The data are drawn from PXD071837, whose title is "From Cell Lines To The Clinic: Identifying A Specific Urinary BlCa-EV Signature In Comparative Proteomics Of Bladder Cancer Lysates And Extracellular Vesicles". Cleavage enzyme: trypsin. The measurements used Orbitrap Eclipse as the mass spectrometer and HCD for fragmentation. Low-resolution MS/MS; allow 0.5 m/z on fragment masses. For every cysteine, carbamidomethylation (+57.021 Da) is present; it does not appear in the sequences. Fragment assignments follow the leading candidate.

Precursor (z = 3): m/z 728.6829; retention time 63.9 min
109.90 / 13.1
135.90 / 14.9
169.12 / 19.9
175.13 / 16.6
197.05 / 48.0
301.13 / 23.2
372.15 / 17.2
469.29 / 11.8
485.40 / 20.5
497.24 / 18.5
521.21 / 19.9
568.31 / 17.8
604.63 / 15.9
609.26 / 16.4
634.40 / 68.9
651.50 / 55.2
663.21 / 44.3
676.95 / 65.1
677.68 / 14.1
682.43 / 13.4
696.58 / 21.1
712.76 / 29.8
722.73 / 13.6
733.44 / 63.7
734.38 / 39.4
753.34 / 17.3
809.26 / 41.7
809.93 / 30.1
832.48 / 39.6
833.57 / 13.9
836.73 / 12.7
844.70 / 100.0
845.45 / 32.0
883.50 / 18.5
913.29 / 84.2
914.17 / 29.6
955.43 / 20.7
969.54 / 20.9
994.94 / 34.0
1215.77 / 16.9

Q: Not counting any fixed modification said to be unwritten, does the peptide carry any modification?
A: None.

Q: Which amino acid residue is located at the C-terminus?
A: R (arginine).

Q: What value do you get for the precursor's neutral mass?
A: With 1.00728 as the proton mass, (m/z − 1.00728) × 3 = 2183.027 Da.

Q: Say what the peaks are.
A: 169.12 = a2 | 175.13 = y1 | 197.05 = b2 | 372.15 = y3-H2O | 469.29 = a4 | 485.40 = y8 2+ | 497.24 = b4 | 521.21 = y4 | 568.31 = b5 | 609.26 = y16 3+ | 634.40 = y5 | 651.50 = y11 2+ | 676.95 = b12 2+ | 696.58 = y18 3+ | 722.73 = p-H2O 3+ | 733.44 = y6 | 734.38 = y6 isotope | 809.26 = y14 2+ | 832.48 = y7 | 833.57 = y7 isotope | 844.70 = y15 2+ | 883.50 = b8 | 913.29 = y16 2+ | 955.43 = b17 2+ | 969.54 = y8 | 994.94 = y17 2+

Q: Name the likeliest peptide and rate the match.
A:
* PVYHALSDCGDHVVIMNTR: 0.99